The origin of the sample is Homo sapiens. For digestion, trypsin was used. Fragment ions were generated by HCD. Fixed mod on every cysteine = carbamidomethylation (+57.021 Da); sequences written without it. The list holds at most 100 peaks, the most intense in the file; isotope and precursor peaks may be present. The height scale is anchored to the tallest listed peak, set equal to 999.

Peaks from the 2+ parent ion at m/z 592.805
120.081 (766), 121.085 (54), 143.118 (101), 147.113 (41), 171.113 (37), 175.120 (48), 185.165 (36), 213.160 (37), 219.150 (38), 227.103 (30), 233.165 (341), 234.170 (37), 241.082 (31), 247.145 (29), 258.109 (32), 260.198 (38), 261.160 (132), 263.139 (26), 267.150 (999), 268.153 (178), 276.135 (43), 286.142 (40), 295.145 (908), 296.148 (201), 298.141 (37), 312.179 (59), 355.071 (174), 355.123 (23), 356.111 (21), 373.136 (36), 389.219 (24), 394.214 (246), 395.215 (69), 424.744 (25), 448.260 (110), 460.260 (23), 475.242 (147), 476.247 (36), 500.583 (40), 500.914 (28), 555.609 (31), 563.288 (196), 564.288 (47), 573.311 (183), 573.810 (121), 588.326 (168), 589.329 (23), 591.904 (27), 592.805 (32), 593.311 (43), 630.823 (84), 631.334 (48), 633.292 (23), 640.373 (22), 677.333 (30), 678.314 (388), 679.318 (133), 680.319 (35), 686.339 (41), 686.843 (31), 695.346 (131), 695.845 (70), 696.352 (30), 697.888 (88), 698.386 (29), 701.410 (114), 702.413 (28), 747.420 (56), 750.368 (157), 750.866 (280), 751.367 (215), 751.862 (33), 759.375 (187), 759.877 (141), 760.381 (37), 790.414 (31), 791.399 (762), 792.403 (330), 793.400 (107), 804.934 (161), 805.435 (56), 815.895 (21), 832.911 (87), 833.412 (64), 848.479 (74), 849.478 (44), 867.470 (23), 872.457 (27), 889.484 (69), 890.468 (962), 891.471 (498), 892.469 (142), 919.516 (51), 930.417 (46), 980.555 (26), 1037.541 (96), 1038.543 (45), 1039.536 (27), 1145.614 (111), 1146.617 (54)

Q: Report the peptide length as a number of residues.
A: The peptide is 10 residues long.

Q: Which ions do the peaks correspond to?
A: 147.113 is y1+; 260.198 is y2+; 448.260 is y4+; 563.288 is y5+; 678.314 is y6+; 791.399 is y7+; 890.468 is y8+; 1037.541 is y9+; 295.145 is b2+; 394.214 is b3+; 872.457 is y8-H2O+; 267.150 is a2+; 592.805 is parent++; 185.165 is int(VL-CO); 213.160 is int(VL); 219.150 is int(FV-CO); 247.145 is int(FV); 120.081 is imm. F; 121.085 is imm. F isotope; 268.153 is a2+ isotope; 296.148 is b2+ isotope; 395.215 is b3+ isotope; 564.288 is y5+ isotope; 593.311 is parent++ isotope; 679.318 is y6+ isotope; 680.319 is y6+ 2nd isotope; 792.403 is y7+ isotope; 793.400 is y7+ 2nd isotope; 891.471 is y8+ isotope; 892.469 is y8+ 2nd isotope; 1038.543 is y9+ isotope

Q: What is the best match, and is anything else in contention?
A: FFVLDN(deam)GMLK
Certainty: confident, 99%
Likely co-fragmented peptide: LFQEDPEAFLLYHR, 3+, precursor 593.30. Ions: 175.120 is y1+; 261.160 is b2+; 312.179 is y2+; 389.219 is b3+; 475.242 is y3+; 588.326 is y4+; 633.292 is b5+; 701.410 is y5+; 848.479 is y6+; 919.516 is y7+; 930.417 is b8+; 1145.614 is y9+